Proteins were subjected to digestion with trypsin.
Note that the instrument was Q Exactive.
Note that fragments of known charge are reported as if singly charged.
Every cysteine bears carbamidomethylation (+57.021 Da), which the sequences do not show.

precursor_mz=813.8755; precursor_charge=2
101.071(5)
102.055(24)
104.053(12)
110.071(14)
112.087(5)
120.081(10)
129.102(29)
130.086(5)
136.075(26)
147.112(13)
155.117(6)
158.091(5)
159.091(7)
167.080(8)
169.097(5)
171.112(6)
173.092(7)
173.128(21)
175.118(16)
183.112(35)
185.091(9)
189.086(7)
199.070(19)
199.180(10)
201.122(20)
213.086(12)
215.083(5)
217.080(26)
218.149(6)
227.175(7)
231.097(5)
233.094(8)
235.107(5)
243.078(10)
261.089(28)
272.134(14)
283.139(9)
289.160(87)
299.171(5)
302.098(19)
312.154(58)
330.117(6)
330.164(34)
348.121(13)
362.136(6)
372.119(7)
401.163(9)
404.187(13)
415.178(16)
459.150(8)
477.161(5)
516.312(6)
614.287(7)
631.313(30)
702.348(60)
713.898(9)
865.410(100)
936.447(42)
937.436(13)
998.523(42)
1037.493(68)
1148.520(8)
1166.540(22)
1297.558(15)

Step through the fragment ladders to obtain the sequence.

Precursor (2+) at m/z 813.8755: neutral mass 1625.736 Da.

y series, reading in from the C-terminus, initial value water plus a proton (19.018):
y1 175.118: +156.100 = R
y2 289.160: +114.042 = N
y3 404.187: +115.027 = D
y5 631.313: +227.126 = a gap that could be A + R, or L/I + N, or Q + V
y6 702.348: +71.035 = A
y7 865.410: +163.062 = Y
y8 936.447: +71.037 = A
y9 1037.493: +101.046 = T
y10 1166.540: +129.047 = E
Beyond the last y ion, up to the whole peptide (MH+): 460.20 = residues not identified by this step

The b ions, taken from the N-terminus, build up from a proton (1.007):
b2 201.122: +200.115 = a gap that could be L/I + S, or T + V
b3 330.164: +129.042 = E

Joining the ladders at b 330.164 and y 1166.540: 131.05 = M

What the steps support is [gap 200.115]EMETAYA[gap 227.126]DNR; they leave the rest open.

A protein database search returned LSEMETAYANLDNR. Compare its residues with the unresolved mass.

LS accounts for the 200.115 gap (calc. 200.116).
NL accounts for the 227.126 gap (calc. 227.127).
Peptide mass: 1625.736 Da (calculated).

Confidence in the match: 99%
Assigned peaks:
- y1, 175.118
- y2, 289.160
- y3, 404.187
- y5, 631.313
- y6, 702.348
- y7, 865.410
- y8, 936.447
- y9, 1037.493
- y10, 1166.540
- b2, 201.122
- b3, 330.164
- y1-NH3, 158.091
- y2-NH3, 272.134
- y5-NH3, 614.287
- y10-H2O, 1148.520
- b2-H2O, 183.112
- b3-H2O, 312.154
- a2, 173.128
- int. TA, 173.092
- int. SE-CO, 189.086
- int. SE-H2O, 199.070
- int. ET-H2O, 213.086
- int. SE, 217.080
- int. ET, 231.097
- int. EM-CO, 233.094
- int. AY, 235.107
- int. EM-H2O, 243.078
- int. EM, 261.089
- int. ANL, 299.171
- int. SEM, 348.121
- int. MET, 362.136
- int. SEME, 477.161
- immonium E, 102.055
- immonium M, 104.053
- immonium R-NH3, 112.087
- immonium Y, 136.075